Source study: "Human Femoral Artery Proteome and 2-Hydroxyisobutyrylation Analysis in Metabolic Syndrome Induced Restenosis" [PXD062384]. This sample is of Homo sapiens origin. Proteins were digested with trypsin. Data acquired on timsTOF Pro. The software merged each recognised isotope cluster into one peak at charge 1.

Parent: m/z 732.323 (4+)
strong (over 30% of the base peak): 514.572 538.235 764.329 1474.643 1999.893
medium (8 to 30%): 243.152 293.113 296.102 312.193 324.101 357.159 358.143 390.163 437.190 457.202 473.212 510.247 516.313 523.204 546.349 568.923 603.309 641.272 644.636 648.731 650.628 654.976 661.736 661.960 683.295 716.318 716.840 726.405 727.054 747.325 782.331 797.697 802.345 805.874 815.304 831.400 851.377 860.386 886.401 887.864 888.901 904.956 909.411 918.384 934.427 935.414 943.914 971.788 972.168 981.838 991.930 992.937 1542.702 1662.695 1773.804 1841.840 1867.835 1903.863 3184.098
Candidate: YC(cam)LTPEYPELGEPAHNHHAHNYYN [strong]
Modified residues: carbamidomethylation on C2 | Formula: C131H176N36O40S | Backbone bonds with an ion: 9 of 23 | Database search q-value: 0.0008 | Species: Homo sapiens | Precursor neutral mass: 2925.263 Da | Peptide ends: one end was not made by the enzyme
Assignments: 918.384 y7, 1474.643 y12, 802.345 y13 2+, 1773.804 y15, 1999.893 y17, 324.101 b2, 437.190 b3, 538.235 b4, 764.329 b6, 991.930 y17-NH3 2+, 296.102 a2, 312.193 internal LTP